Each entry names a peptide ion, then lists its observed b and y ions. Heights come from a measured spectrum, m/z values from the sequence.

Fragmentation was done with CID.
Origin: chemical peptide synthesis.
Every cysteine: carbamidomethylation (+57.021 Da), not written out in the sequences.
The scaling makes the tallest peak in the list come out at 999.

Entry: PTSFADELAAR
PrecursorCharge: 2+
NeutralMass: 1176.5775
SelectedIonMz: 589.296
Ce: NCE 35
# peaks
1003.47;50 = b10
932.44;60 = b9
892.45;420 = y8
861.40;50 = b8
748.31;50 = b7
745.38;969 = y7
674.35;589 = y6
619.27;70 = b6
559.32;220 = y5
540.77;250 = y10(2+)
504.25;579 = b5
490.25;50 = y9(2+)
446.73;30 = y8(2+)
433.21;999 = b4
430.28;190 = y4
373.20;40 = y7(2+)
317.19;210 = y3
286.14;60 = b3
280.16;10 = y5(2+)
246.16;130 = y2
199.11;10 = b2
175.12;40 = y1
END

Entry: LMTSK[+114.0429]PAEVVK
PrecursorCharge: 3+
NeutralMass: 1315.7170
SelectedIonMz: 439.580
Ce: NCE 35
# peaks
675.35;80 = b5
642.38;490 = y6
602.32;160 = y10(2+)
585.81;20 = b10(2+)
545.33;80 = y5
536.80;999 = y9(2+)
536.28;20 = b9(2+)
486.74;70 = b8(2+)
474.29;60 = y4
442.76;20 = y7(2+)
433.21;80 = b4
422.22;60 = b7(2+)
386.70;40 = b6(2+)
346.18;40 = b3
345.25;40 = y3
338.18;150 = b5(2+)
321.69;490 = y6(2+)
273.17;20 = y5(2+)
246.18;30 = y2
245.13;140 = b2
173.13;20 = y3(2+)
147.11;20 = y1
END

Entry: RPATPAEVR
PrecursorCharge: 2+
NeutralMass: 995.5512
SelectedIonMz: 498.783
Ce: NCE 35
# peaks
840.46;270 = y8
822.45;100 = b8
743.40;40 = y7
723.38;999 = b7
672.37;20 = y6
594.34;50 = b6
571.32;50 = y5
426.25;30 = b4
420.73;30 = y8(2+)
411.73;30 = b8(2+)
362.19;10 = b7(2+)
274.19;959 = y2
254.16;30 = b2
175.12;110 = y1
END